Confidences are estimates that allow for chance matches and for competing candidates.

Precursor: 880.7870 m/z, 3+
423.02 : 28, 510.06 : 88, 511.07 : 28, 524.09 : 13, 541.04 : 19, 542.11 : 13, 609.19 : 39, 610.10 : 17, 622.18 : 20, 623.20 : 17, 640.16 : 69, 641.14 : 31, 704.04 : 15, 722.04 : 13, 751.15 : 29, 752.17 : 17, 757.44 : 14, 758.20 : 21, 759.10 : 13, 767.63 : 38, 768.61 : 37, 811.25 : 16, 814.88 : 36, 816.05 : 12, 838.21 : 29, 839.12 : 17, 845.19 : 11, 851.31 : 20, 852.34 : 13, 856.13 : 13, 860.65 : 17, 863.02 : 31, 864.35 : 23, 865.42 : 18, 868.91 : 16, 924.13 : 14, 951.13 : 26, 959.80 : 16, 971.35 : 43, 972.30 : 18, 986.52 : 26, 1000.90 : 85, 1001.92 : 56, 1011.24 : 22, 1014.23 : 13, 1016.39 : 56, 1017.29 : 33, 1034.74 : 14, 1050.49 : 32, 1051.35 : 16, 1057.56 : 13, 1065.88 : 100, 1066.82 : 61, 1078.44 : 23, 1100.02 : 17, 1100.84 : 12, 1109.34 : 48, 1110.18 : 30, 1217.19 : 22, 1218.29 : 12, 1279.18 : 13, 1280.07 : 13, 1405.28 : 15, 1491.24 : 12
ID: QELAVVPPNSTVYYEVELVSFEK (confidence 90%)
Theoretical neutral mass: 2639.3371 Da; Explained intensity: 44%; Stretches of unproven order: Q1-A4, P7-V16, F21-K23
Annotated peaks:
b19(2+): 1065.88
y4: 510.06
y17(2+): 1000.90
b6: 640.16
b18(2+): 1016.39
b20(2+): 1109.34
y5: 609.19
y18(2+): 1050.49
b6 isotope: 641.14
y3: 423.02
y4 isotope: 511.07
y7: 851.31
b6-H2O or y10(2+): 622.18
b5: 541.04
y5 isotope: 610.10
y19(2+): 1100.02
b17(2+): 959.80
y7 isotope: 852.34
y6: 722.04
b5-NH3: 524.09

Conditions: Protease: trypsin. Tandem mass spectra were obtained by CID. The fragment scans are low resolution (about ±0.5 m/z).